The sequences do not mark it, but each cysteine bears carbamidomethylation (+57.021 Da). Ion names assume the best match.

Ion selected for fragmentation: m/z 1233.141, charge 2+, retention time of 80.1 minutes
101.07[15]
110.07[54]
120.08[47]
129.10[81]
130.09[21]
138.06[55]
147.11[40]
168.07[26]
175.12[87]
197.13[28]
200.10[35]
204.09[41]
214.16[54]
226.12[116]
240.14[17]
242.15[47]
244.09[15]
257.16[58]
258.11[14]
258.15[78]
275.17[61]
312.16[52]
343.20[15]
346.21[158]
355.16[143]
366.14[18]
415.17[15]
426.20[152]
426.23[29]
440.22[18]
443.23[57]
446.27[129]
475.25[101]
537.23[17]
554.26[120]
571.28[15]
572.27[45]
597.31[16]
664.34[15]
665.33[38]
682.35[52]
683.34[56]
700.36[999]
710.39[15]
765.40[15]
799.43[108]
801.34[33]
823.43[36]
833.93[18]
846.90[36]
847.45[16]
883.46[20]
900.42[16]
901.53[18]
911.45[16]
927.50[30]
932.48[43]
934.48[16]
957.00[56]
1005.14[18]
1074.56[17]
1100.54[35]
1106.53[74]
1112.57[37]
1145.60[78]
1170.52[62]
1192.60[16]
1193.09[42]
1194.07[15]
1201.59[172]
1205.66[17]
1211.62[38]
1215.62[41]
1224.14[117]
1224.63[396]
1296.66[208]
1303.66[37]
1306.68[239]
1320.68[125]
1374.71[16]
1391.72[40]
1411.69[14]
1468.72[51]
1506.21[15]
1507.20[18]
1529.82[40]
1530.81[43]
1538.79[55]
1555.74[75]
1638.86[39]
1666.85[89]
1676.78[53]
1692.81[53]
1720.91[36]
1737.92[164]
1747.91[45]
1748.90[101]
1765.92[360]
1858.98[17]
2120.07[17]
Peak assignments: 101.07 is a1, 120.08 is immonium F, 129.10 is y1-H2O, 130.09 is y1-NH3, 147.11 is y1, 197.13 is internal VP, 200.10 is internal AQ, 214.16 is a2, 226.12 is internal PQ, 242.15 is b2, 257.16 is y2-H2O, 258.11 is internal QE, 258.15 is y2-NH3, 275.17 is y2, 343.20 is b3, 346.21 is y3, 355.16 is internal PQE, 426.20 is internal PQEA, 426.23 is b4-H2O, 475.25 is y4, 554.26 is internal PQEAQ, 682.35 is y6-H2O, 683.34 is y6-NH3, 700.36 is y6, 799.43 is y7, 833.93 is b14++, 883.46 is b15++, 927.50 is y8, 1074.56 is y9, 1112.57 is y19++, 1145.60 is y10, 1205.66 is b10, 1224.14 is prec-H2O++, 1224.63 is prec-NH3++, 1303.66 is b11-NH3, 1320.68 is b11, 1391.72 is b12, 1529.82 is y13, 1530.81 is y13 iso1, 1538.79 is b13, 1638.86 is a14, 1666.85 is b14, 1737.92 is a15, 1747.91 is b15-H2O, 1748.90 is b15-NH3, 1765.92 is b15, 1858.98 is y16, 2120.07 is b18
Candidate: QLTTYLTDRIDAFQVPQEAQK [firm, 99%]
Mods: none
Species: Homo sapiens
Precursor neutral mass: 2464.267 Da

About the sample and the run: The material is from Homo sapiens. Experimental condition: material: bladder tissue; method: LC-MS/MS, Q Exactive HF. Cleavage enzyme: trypsin. MS/MS fragmentation: HCD.